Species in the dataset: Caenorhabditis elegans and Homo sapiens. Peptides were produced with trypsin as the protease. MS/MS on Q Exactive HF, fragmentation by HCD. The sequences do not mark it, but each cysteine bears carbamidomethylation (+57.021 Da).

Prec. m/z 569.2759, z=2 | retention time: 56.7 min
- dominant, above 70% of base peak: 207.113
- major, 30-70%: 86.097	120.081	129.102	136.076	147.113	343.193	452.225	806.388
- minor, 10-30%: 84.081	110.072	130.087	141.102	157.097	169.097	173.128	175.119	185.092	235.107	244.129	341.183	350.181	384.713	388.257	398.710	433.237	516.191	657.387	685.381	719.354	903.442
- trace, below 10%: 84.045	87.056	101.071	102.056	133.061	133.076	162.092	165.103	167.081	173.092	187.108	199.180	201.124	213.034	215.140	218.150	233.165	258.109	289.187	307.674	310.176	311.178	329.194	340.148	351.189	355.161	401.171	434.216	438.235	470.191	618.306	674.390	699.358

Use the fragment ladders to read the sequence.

The precursor at m/z 569.2759 with charge 2+ has a neutral mass of 1136.537 Da.

In the y series, reading runs from the C-terminus and begins at water plus a proton (19.018):
y1 147.113: +128.095 = K
y2 218.150: +71.037 = A
y3 289.187: +71.037 = A
y4 388.257: +99.070 = V
y6 618.306: +230.049 = perhaps D + D
y7 719.354: +101.048 = T
y8 806.388: +87.034 = S
y9 903.442: +97.054 = P
From the last y ion to the intact peptide (MH+): 234.10 = a gap that fits A + Y, or F + S, or H + P (order open)

Sequence with mass gaps: [234.10]PST[230.049]VAAK.

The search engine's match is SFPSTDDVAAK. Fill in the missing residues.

SF weighs 234.100, for the gap of 234.10.
DD weighs 230.054, for the gap of 230.049.
The peptide's calculated mass is 1136.535 Da.

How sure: 99%
Fragment assignments: 207.113 -> a2; 452.225 -> y9++; 147.113 -> y1; 129.102 -> y1-H2O; 806.388 -> y8; 120.081 -> imm F; 903.442 -> y9; 130.087 -> y1-NH3; 84.081 -> imm K-NH3; 719.354 -> y7; 516.191 -> internal-PSTDD; 388.257 -> y4; 235.107 -> b2; 289.187 -> y3; 201.124 -> y2-NH3; 218.150 -> y2; 618.306 -> y6